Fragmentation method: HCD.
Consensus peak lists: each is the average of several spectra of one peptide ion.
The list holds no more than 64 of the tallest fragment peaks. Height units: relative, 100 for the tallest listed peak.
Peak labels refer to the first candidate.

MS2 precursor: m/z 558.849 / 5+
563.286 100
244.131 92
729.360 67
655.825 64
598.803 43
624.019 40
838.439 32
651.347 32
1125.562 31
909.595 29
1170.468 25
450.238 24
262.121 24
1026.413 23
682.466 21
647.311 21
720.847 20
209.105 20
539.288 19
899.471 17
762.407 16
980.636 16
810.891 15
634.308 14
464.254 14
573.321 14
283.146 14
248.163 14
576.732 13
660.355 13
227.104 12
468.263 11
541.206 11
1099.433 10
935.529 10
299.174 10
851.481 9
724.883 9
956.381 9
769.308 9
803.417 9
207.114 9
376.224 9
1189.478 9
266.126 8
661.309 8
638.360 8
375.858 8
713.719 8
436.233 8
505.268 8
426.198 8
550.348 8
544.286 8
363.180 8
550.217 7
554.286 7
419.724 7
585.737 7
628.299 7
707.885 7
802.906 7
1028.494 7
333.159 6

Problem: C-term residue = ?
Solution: Lysine (K)

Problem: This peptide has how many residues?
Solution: It has 25 residues.

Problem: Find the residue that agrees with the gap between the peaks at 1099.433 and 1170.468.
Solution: The observed gap, 71.035, agrees with the residue mass of alanine (A), 71.037.

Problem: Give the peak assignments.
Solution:
563.29 → y_10^2
244.13 → y_5-H2O^2
729.36 → y_13^2
655.83 → y_12^2
598.80 → y_11^2
1125.56 → y_10
1170.47 → b_11
450.24 → y_8^2
262.12 → internal-FN
647.31 → y_12-NH3^2
720.85 → y_13-NH3^2
899.47 → y_8
762.41 → y_7
810.89 → y_14^2
634.31 → y_6
283.15 → internal-NAP
248.16 → y_2
576.73 → b_11-H2O^2
227.10 → internal-PE
1099.43 → b_10
376.22 → y_4
375.86 → y_10^3
505.27 → y_5
550.22 → b_10^2
585.74 → b_11^2
333.16 → internal-FNA

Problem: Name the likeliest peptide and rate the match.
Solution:
* GSGEWHGSWDAYFNAPEHKEEGATK: high

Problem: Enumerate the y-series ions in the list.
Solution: y2, y4, y5, y6, y7, y8, y10, y11, y12, y13 and y14.

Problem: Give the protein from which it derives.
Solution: Ferrienterobactin receptor (fepA, P05825), residues 171 to 195.

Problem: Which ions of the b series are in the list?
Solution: b10 and b11.